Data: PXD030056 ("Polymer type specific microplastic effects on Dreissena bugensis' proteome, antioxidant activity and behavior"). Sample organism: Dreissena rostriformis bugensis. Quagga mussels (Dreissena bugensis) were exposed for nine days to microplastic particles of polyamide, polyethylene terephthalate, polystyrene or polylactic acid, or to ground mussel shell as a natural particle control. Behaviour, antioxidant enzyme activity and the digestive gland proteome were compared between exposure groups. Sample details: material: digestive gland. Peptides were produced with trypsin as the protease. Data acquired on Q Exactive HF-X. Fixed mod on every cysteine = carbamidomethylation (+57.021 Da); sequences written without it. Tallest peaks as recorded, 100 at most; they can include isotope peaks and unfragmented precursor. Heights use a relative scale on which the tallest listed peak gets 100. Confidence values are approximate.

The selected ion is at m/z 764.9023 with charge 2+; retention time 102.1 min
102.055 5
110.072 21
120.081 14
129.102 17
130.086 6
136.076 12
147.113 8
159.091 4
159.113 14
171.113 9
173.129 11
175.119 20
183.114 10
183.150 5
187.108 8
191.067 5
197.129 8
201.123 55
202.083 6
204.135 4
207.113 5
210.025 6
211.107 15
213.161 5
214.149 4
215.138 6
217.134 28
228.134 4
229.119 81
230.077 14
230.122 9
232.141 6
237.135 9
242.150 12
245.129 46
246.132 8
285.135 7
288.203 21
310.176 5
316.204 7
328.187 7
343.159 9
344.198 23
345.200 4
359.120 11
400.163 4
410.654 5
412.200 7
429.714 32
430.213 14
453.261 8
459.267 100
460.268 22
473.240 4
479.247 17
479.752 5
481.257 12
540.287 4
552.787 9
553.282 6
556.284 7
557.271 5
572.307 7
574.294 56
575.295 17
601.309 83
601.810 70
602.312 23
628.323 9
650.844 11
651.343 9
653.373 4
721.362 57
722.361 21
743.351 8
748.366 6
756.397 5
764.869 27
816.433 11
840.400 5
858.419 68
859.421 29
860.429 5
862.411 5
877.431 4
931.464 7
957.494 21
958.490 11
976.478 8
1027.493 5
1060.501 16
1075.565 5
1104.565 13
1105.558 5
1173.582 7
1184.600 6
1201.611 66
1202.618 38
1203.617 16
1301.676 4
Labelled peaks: y1 +R = 175.119, y2 +G = 232.141, y5 +GAV = 459.267, y6 +N[Deamidated] = 574.294, y7 +F = 721.362, y8 +H = 858.419, y8^2+ = 429.714, y9 +V = 957.494, y9^2+ = 479.247, y10 +F = 1104.565, y10^2+ = 552.787, y11 +P = 1201.611, y11^2+ = 601.309, y12^2+ +V = 650.844, b2 +EV = 229.119, b3 +V = 328.187, b5 +PF = 572.307, y6-NH3 = 557.271, b2-H2O = 211.107, b3-H2O = 310.176, b6-H2O = 653.373, a1 = 102.055, a2 = 201.123, internal AV = 171.113, internal VP = 197.129, internal PF-CO = 217.134, internal GAV = 228.134, internal VH = 237.135, internal PF = 245.129, internal HF = 285.135, internal N[Deamidated]GAV = 343.159, internal VPF = 344.198, internal HFN[Deamidated] = 400.163, internal PFVH = 481.257, internal PFVHF = 628.323, internal PFVHFN[Deamidated] = 743.351, imm(H) = 110.072, imm(F) = 120.081, b2 13C = 230.122, internal PF 13C = 246.132, internal VPF 13C = 345.200, y8^2+ 13C = 430.213, y5 13C = 460.268, y9^2+ 13C = 479.752, y6 13C = 575.295, y11^2+ 13C = 601.810, y11^2+ 13C2 = 602.312, y12^2+ 13C = 651.343, y7 13C = 722.361, y8 13C = 859.421, y8 13C2 = 860.429, y9 13C = 958.490, y11 13C = 1202.618, y11 13C2 = 1203.617
Best candidate: EVVPFVHFN[Deamidated]GAVGR
Confidence: 0.99
Mods: deamidation on N9
Monoisotopic mass: 1527.7834 Da
Backbone bonds with an ion: 10 of 13
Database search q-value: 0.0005
From protein: Large ribosomal subunit protein uL22 (DPMN_110398, A0A9D4KBY9)
Protein positions: 56-69